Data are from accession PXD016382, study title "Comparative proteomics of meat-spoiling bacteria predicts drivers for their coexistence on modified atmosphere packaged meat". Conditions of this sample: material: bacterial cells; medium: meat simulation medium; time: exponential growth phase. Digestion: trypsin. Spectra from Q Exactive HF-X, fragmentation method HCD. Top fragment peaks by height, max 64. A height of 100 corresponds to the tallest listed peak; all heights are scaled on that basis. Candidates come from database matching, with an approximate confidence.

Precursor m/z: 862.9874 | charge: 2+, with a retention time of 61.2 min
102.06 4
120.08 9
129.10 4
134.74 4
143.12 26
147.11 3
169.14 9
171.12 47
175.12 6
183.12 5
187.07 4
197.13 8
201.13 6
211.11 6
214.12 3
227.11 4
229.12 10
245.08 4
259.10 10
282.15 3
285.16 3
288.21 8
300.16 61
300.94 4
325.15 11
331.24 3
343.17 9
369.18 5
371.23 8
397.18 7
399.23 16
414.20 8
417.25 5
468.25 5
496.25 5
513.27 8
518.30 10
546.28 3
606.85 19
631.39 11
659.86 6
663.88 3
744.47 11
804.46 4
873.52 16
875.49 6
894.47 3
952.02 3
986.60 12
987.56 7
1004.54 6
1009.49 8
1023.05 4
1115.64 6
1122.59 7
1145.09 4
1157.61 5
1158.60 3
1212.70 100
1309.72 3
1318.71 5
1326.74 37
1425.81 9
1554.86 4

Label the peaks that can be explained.
102.06 is imm(E), 143.12 is a(2), 171.12 is b(2), 175.12 is y(1), 201.13 is int(VE-28), 211.11 is int(VE-18), 214.12 is int(VN), 227.11 is int(PE), 229.12 is int(VE), 282.15 is b(3)-18, 288.21 is y(2), 300.16 is b(3), 325.15 is int(EVN-18), 343.17 is int(EVN), 371.23 is a(4), 399.23 is b(4), 417.25 is y(3), 496.25 is b(5)-17, 513.27 is b(5), 518.30 is y(4), 606.85 is y(10)^2, 631.39 is y(5), 663.88 is y(11)^2, 744.47 is y(6), 873.52 is y(7), 986.60 is y(8), 1115.64 is y(9), 1212.70 is y(10), 1309.72 is y(11)-17, 1326.74 is y(11), 1425.81 is y(12), 1554.86 is y(13)

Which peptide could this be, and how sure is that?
{"AVEVNPELEILTEIR": "confident"}

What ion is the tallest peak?
The ion y(10) gives the peak at m/z 1212.70; it corresponds to the last 10 residues (PELEILTEIR), charge 1+.